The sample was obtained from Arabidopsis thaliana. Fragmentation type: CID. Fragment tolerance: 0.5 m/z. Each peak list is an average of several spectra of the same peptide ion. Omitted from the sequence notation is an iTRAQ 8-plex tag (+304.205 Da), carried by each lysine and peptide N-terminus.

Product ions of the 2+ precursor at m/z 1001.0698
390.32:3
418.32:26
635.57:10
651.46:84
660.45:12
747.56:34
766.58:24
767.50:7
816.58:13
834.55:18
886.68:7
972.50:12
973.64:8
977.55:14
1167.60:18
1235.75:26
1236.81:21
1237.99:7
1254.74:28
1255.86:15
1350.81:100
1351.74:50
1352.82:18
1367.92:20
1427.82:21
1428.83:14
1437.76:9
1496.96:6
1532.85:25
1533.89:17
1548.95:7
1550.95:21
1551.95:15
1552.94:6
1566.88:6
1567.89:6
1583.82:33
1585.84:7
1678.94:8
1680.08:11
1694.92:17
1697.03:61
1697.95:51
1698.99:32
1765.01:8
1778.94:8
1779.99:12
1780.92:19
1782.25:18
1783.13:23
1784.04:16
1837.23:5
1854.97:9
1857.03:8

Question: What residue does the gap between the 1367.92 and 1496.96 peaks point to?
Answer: Gap: 129.04 | Match: glutamate (E) | Residue mass: 129.04

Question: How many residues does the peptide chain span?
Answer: Peptide length = 13 residues.

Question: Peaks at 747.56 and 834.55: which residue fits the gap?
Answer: Observed difference: 86.99. Matching residue: serine (S). Residue mass: 87.03.

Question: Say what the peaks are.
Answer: 390.32 is a1; 418.32 is b1; 651.46 is y3; 747.56 is b4; 766.58 is y4; 767.50 is y4 M+1; 816.58 is b5-H2O; 834.55 is b5; 1167.60 is y8; 1235.75 is b9; 1236.81 is b9 M+1; 1254.74 is y9; 1255.86 is y9 M+1; 1350.81 is b10; 1351.74 is b10 M+1; 1367.92 is y10; 1437.76 is b11; 1496.96 is y11; 1532.85 is b12-H2O; 1550.95 is b12; 1551.95 is b12 M+1; 1566.88 is y12-NH3; 1567.89 is y12-NH3 M+1; 1583.82 is y12

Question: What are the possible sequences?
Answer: LSELSSSQVDSLK (confidence 99%)

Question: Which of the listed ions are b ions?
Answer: b1, b4, b5, b9, b10, b11 and b12.

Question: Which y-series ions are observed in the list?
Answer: y3, y4, y8, y9, y10, y11 and y12.

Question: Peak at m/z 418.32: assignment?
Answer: m/z 418.32 is due to b1, that is, the first residue (L), charge 1+.

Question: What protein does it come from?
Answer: Histidinol dehydrogenase, chloroplastic (HISN8, Q9C5U8), residues 37 to 49.